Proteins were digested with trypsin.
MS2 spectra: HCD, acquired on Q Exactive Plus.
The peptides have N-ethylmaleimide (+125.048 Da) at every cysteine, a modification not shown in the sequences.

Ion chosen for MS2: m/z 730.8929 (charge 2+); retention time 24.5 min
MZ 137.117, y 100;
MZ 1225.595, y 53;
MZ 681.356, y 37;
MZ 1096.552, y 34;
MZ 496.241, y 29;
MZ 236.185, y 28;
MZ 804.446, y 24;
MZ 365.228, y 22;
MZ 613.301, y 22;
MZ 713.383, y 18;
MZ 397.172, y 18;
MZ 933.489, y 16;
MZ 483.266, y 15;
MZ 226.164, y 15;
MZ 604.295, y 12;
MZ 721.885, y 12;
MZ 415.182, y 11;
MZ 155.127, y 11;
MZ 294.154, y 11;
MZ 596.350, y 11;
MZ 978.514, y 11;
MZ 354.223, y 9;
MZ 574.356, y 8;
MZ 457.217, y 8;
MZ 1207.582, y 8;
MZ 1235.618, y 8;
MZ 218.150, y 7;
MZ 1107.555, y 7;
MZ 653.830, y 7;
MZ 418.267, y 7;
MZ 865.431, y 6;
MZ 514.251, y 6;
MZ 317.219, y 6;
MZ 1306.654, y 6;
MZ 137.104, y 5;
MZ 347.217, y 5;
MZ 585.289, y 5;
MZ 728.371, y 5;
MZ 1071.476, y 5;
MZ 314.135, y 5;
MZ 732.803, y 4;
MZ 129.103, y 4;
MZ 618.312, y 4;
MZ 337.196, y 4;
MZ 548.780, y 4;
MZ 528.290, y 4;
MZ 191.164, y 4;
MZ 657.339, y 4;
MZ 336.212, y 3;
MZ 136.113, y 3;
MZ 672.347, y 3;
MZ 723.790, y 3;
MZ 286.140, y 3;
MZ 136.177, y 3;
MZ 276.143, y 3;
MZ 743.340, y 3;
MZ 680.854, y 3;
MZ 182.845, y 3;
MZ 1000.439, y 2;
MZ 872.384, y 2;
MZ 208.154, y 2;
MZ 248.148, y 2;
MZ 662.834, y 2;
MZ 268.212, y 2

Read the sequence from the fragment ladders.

A precursor at m/z 730.8929 with charge 2+ means a neutral mass of 1459.771 Da.

y series, C-terminal residue first, counted from water plus a proton (19.018):
y1 155.127: +136.109 = K(+8.01)
y2 226.164: +71.037 = A
y3 354.223: +128.059 = Q
y4 483.266: +129.043 = E
y5 596.350: +113.084 = L/I
y7 804.446: +208.096 = possibly A + H
y8 933.489: +129.043 = E
y9 1096.552: +163.063 = Y
y10 1225.595: +129.043 = E
The whole peptide (MH+) lies 235.18 above the last y ion, matching a stretch of undetermined residues

b-ion ladder, read starting at the N-terminus, from a single proton (1.007):
b? 236.185: +235.178 = a stretch of undetermined residues
b? 365.228: +129.043 = E
b? 528.290: +163.062 = Y
b? 657.339: +129.049 = E
b? 728.371: +71.032 = A
b? 865.431: +137.060 = H
b? 978.514: +113.083 = L/I
b? 1107.555: +129.041 = E
b? 1235.618: +128.063 = Q
b? 1306.654: +71.036 = A
Difference between MH+ less water and the last b ion: 136.11 = K(+8.01)

Together the steps give <235.178>EYEAHLEQAK(+8), with each open stretch written as its mass. Mass does not tell L from I, so L stands for either.

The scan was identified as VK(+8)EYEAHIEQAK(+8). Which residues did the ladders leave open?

235.178 = VK(+8) (calculated 235.178)
The whole peptide comes to 1459.764 Da, against 1459.771 measured.

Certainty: 0.99
Marked peaks:
y1-H2O	137.12
y1	155.13
y2-H2O	208.15
y2	226.16
b2	236.19
y3-H2O	336.21
y3-NH3	337.20
b3-H2O	347.22
y3	354.22
b3	365.23
y4	483.27
b4	528.29
y9²⁺	548.78
y5	596.35
y10-H2O²⁺	604.30
y10²⁺	613.30
b10²⁺	618.31
b11²⁺	653.83
b5	657.34
y11-H2O²⁺	672.35
y11²⁺	681.36
parent-H2O²⁺	721.89
b6	728.37
y7	804.45
b7	865.43
y8	933.49
b8	978.51
y9	1096.55
b9	1107.56
y10-H2O	1207.58
y10	1225.60
b10	1235.62
b11	1306.65